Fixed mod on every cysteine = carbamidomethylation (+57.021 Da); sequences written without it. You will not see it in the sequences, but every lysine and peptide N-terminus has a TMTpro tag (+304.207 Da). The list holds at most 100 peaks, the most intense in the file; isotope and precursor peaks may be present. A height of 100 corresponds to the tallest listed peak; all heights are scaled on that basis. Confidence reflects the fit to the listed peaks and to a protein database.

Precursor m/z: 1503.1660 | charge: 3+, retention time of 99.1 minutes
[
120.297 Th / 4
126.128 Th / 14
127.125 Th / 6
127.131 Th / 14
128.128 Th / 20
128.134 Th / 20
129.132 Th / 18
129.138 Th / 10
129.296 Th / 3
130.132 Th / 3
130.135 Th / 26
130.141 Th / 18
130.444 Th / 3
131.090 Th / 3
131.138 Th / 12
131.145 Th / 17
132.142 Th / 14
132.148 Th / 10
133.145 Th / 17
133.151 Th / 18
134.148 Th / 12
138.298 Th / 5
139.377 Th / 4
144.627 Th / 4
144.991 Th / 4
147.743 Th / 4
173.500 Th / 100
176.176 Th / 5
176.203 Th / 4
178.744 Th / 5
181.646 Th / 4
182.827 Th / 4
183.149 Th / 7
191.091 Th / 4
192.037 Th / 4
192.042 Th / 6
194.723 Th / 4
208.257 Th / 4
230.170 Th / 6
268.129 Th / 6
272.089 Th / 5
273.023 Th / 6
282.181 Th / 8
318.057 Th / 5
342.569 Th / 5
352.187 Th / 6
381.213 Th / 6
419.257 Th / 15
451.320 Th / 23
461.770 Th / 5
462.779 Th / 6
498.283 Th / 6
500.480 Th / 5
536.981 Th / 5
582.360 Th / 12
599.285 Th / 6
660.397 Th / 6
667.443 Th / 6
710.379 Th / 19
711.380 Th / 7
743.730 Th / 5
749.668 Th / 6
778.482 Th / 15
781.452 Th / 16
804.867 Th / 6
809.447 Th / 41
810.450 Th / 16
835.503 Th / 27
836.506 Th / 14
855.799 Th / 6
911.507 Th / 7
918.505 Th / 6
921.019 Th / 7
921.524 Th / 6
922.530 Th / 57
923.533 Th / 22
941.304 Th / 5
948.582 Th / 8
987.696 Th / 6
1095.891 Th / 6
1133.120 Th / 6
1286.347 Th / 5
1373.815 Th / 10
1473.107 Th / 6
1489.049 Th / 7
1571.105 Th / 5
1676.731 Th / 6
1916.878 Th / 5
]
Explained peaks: 126.128 is tag reporter | 127.125 is tag reporter | 127.131 is tag reporter | 128.128 is tag reporter | 128.134 is tag reporter | 129.132 is tag reporter | 129.138 is tag reporter | 130.132 is tag reporter | 130.135 is tag reporter | 130.141 is tag reporter | 131.138 is tag reporter | 131.145 is tag reporter | 132.142 is tag reporter | 132.148 is tag reporter | 133.145 is tag reporter | 133.151 is tag reporter | 134.148 is tag reporter | 282.181 is PLA internal | 419.257 is b1 | 451.320 is y1 | 582.360 is y2 | 710.379 is b4 | 711.380 is b4 isotope | 778.482 is y4 | 781.452 is a5 | 809.447 is b5 | 810.450 is b5 isotope | 835.503 is y5 | 836.506 is y5 isotope | 911.507 is b15-18^2 | 922.530 is b6 | 923.533 is b6 isotope | 948.582 is y6 | 1373.815 is y10
Best match: NSFGVIPSTPLAIHTPLMPNQSIDVSLPLNTLGPVMK [0.90]
Chemical formula: C192[13C]14H338N46[15N]4O57S2
Backbone bonds with an ion: 10 of 36
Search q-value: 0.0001
Protein match: AP-2 complex subunit beta (Ap2b1, P62944)
Species: Rattus norvegicus
Residues the ladder does not order: S2-G4, P7-L27, P28-T31, P34-V35

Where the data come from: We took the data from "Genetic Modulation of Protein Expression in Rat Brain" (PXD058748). This one is from Rattus norvegicus. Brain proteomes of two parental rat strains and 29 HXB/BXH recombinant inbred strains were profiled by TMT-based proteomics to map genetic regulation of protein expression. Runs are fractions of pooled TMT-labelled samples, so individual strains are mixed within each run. Recorded for this sample: material: whole brain. The peptides come from proteins digested with trypsin. The fragmentation method was HCD, and the measurements were made on Orbitrap Fusion.